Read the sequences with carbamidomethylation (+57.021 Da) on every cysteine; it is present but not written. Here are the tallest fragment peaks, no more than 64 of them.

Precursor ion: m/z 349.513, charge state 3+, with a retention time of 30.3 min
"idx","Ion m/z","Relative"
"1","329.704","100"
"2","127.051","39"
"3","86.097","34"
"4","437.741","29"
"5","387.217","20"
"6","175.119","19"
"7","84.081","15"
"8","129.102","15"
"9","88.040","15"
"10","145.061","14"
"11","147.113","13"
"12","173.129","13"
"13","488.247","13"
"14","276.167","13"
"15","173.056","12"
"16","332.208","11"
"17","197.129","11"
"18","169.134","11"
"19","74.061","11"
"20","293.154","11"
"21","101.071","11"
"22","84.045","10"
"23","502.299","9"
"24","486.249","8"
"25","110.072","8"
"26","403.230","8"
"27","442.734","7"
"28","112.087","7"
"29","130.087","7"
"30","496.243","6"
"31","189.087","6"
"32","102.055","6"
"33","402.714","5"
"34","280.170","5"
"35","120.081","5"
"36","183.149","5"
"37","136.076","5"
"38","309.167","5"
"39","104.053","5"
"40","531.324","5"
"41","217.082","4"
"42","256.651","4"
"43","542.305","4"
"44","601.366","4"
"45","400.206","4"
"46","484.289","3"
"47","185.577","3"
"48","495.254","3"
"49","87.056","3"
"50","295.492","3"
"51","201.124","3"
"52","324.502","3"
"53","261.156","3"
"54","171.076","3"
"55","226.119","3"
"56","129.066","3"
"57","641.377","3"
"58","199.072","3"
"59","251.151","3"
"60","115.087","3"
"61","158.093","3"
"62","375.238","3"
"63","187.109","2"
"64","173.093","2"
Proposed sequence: GDTDVRVER - confident, 99%
Mods: none | Formula: C41H71N15O17 | Bonds covered: 7 of 8 | Protein match: Kunitz-type protease inhibitor 1 (SPINT1, O43278)
Annotation: 175.119 y1+, 403.230 y3+, 280.170 y4++, 329.704 y5++, 387.217 y6++, 437.741 y7++, 495.254 y8++, 173.056 b2+, 158.093 y1-NH3+, 542.305 y4-NH3+, 641.377 y5-NH3+, 486.249 y8-H2O++, 145.061 a2+, 484.289 internal VRVE, 74.061 immonium T, 84.045 immonium E-H2O, 88.040 immonium D, 102.055 immonium E, 112.087 immonium R-NH3

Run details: The sample was sourced from Homo sapiens. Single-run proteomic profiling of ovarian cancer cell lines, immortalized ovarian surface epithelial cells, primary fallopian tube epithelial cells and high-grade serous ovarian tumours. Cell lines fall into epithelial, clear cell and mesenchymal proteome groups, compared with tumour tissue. Sample conditions: material: high-grade serous ovarian tumour tissue; clinical group: high-grade serous ovarian cancer. Enzymatic digestion was performed using trypsin. Note that fragmentation was by HCD.